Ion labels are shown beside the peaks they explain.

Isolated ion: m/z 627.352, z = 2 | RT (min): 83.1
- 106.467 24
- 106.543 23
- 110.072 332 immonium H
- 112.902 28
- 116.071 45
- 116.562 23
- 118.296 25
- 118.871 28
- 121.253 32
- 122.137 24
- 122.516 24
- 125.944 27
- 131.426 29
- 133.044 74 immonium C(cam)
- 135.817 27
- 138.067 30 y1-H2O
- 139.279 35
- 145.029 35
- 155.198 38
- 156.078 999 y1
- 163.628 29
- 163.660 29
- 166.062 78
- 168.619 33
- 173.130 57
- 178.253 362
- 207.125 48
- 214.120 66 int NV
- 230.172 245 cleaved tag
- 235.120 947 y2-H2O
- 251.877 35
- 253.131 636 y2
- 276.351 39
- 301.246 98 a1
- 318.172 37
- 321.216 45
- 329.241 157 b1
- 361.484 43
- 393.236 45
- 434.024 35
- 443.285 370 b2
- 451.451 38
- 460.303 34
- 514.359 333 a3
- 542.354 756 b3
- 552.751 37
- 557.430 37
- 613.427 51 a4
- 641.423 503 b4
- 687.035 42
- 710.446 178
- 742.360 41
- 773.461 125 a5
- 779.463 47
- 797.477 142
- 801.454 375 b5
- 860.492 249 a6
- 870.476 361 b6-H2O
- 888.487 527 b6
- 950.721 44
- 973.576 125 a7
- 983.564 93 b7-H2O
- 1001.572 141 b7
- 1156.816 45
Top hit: (+229.16)-VNVVC(+57.02)SLPH 99%
Modifications: a TMT 6/10/11-plex tag on the N-terminus and carbamidomethylation on C5 | Chemical formula: C52[13C]4H93N14[15N]O15S | Theoretical neutral mass: 1252.6801 Da | Intensity explained: 79% | Cleavages seen: 8 of 8 | Taxon: Desulfitobacterium hafniense | Precursor neutral mass: 1252.689 Da | Order not shown by the fragments: none

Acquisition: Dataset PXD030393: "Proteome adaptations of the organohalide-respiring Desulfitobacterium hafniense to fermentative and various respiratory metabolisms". The material is from Desulfitobacterium hafniense DCB-2. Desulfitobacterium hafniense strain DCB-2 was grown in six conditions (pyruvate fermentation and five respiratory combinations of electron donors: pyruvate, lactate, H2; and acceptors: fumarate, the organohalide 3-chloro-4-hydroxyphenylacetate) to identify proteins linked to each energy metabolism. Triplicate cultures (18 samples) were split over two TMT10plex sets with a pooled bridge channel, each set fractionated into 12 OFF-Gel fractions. Experimental condition: strain: DCB-2; material: cells; extract: OFF-Gel peptide fraction; fraction: 10. Proteolysis was carried out with trypsin. The peptide ions were fragmented by HCD; the mass spectrometer was Orbitrap Fusion Lumos.